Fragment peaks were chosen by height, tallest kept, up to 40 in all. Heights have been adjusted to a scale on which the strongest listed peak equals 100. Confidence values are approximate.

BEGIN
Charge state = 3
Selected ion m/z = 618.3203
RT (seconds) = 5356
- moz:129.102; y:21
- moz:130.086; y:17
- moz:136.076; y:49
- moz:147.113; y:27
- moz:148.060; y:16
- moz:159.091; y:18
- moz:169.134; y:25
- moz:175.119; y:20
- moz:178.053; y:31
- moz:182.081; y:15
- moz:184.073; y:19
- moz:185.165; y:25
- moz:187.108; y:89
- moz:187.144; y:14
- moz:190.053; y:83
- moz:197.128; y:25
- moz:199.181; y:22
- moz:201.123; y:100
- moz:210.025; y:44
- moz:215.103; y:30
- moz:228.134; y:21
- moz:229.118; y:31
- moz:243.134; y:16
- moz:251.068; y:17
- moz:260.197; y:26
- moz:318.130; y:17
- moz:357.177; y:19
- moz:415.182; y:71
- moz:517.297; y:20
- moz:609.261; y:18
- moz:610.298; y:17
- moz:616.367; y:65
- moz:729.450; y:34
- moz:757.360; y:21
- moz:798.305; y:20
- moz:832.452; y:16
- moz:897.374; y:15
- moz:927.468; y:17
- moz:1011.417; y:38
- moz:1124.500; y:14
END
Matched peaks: 147.113 y1 | 260.197 y2 | 517.297 y4 | 616.367 y5 | 729.450 y6 | 832.452 y14^2+ | 190.053 b1 | 798.305 b6 | 897.374 b7 | 1011.417 b8 | 1124.500 b9 | 129.102 y1-H2O | 130.086 y1-NH3 | 610.298 b10-H2O^2+ | 357.177 internal-VQE
Proposed peptides:
1) [+42.0106]-M[+15.9949]NVEHEVNLLVQEIK	very strong
Monoisotopic mass: 1851.9400 Da | Error: -0.5 ppm | Intensity explained: 36% | Cleavages seen: 9 of 14 | Taxon: Porites lobata

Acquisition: The biological source of the sample is Porites lobata. The sample: material: coral fragment; extract: host S9 post-mitochondrial protein fraction, tryptic digest. Enzyme used for proteolysis: trypsin. Spectra were recorded on Q Exactive using HCD fragmentation.